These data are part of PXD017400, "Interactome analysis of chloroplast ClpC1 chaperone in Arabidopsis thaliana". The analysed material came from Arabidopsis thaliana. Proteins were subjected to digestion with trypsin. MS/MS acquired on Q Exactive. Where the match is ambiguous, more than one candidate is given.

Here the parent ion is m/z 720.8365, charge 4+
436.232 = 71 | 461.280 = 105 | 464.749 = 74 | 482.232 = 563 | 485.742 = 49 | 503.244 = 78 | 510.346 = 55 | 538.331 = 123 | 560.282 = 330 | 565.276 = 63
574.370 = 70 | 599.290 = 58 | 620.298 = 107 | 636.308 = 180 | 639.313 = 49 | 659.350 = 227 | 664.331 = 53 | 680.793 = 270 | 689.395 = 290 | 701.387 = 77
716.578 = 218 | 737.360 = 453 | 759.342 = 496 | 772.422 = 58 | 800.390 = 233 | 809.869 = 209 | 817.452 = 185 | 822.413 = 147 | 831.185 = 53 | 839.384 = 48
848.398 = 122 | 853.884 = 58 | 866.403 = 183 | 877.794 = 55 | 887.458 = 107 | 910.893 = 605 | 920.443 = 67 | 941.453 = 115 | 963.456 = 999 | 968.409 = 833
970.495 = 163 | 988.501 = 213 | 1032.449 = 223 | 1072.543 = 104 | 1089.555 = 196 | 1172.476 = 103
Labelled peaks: 461.280 (y4), 574.370 (y5 +I), 689.395 (y6 +D), 817.452 (y7 +Q), 620.298 (b11++), 759.342 (b13++ +YD), 809.869 (b14++ +T), 910.893 (b16++ +SD), 968.409 (b17++ +D), 1032.449 (b18++ +Q), 464.749 (y8-NH3++), 716.578 (parent-NH3++++)
Match: [-17.0265]-QTDGDRWRGLAYDTSDDQQDITRGK
Match probability: 90%
PTMs: cyclisation to pyroglutamate on the N-terminus; Molecular formula: C119H182N38O46; Theoretical neutral mass: 2879.3070 Da; Share of listed intensity explained: 37%; Measured neutral mass: 2879.317 Da; Order not shown by the fragments: Q1-A11, Y12-D13, S15-D16, T22-K25